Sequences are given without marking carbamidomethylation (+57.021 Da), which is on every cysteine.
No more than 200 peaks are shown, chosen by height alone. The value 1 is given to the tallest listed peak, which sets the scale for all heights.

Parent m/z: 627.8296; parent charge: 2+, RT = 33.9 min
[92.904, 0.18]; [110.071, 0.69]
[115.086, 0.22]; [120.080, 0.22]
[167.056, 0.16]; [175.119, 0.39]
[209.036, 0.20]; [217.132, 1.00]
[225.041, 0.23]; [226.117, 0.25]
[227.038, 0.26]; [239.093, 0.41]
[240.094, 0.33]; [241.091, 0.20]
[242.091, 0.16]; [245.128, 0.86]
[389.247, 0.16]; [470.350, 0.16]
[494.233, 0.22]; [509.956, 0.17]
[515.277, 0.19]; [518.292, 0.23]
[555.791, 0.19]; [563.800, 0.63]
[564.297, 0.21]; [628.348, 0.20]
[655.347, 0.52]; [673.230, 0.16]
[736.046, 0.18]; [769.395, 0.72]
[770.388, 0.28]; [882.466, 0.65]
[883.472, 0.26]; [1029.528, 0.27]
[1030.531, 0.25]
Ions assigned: 175.119 y1 +R, 389.247 y3 +TL, 518.292 y4 +E, 655.347 y5 +H, 769.395 y6 +N, 882.466 y7 +I, 1029.528 y8 +F, 515.277 y8^2, 563.800 y9^2 +P, 226.117 b3 +GAP, 217.132 int(PF-CO), 245.128 int(PF), 494.233 int(INHE), 110.071 Imm-H, 120.080 Imm-F, 564.297 y9^2 iso1, 883.472 y7 iso1, 1030.531 y8 iso1
Candidates:
1. GAPFINHETLR, 0.99
Calculated mass: 1253.6517 Da; Mass error: -5.6 ppm; Matched intensity: 68%; Backbone bonds with an ion: 8 of 10; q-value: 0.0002; Order not shown by the fragments: G1-A2, T9-L10

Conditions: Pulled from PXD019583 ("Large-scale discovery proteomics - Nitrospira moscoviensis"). Sample: Nitrospira moscoviensis. Sample details: run type: fraction series; strain: M-1; genome: NZ_CP011801.1; material: cells; medium: NOB mineral salts medium with nitrite; setting: membrane bioreactor, steady state; extract: soluble protein fraction, high pH reversed-phase fractionated; fraction: high pH fraction 5. Digest: trypsin. The instrument was Q Exactive.